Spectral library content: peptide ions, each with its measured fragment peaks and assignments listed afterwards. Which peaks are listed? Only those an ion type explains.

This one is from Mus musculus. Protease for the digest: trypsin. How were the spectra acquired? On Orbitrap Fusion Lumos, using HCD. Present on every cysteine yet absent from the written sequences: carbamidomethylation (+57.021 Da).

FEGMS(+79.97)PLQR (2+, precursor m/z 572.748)
120.081	779	imm. F
175.119	207	y1
249.124	804	a2
277.119	323	b2
291.672	116	y5-H3PO4++
303.178	99	y2
334.141	160	b3
513.316	527	y4
582.338	218	y5-H3PO4
680.317	75	y5
713.379	149	y6-H3PO4
770.401	999	y7-H3PO4
868.377	308	y7
899.442	187	y8-H3PO4
Match confidence: confident

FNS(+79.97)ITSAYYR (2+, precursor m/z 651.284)
120.080	405	imm. F
136.076	72	imm. Y
175.119	179	y1
245.092	119	b2-NH3
262.118	177	b2
331.140	381	b3-H3PO4
338.183	67	y2
429.117	62	b3
471.738	217	y8-H3PO4++
501.247	121	y3
528.759	61	y9-H3PO4++
572.283	205	y4
659.314	389	y5
760.362	999	y6
873.444	196	y7
942.467	404	y8-H3PO4
1056.503	93	y9-H3PO4
Match confidence: confident

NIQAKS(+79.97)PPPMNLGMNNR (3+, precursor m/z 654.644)
175.118	249	y1
200.139	999	a2
228.134	160	b2
356.194	125	b3
361.201	126	b7-H3PO4++
572.276	332	y10++
591.267	839	y5
620.802	324	y11++
621.987	192	precursor-H3PO4+++
704.354	230	y6
818.394	597	y7
949.437	211	y8
1046.494	508	y9
1143.554	129	y10
1240.589	455	y11
1309.605	145	y12-H3PO4
Match confidence: confident

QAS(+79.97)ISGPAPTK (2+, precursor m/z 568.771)
129.102	987	y1-H2O
130.086	134	y1-NH3
147.113	250	y1
155.082	108	internal GP
172.108	107	a2
226.119	80	internal GPA
248.161	126	y2
269.125	124	b3-H3PO4
327.204	81	y3-H2O
345.214	727	y3
350.075	68	b3-NH3
420.236	100	y9-H3PO4++
513.303	160	y5
559.765	243	precursor-H2O++
657.357	999	y7
770.440	133	y8
774.315	79	b8-H2O
839.461	216	y9-H3PO4
910.493	127	y10-H3PO4
Match confidence: confident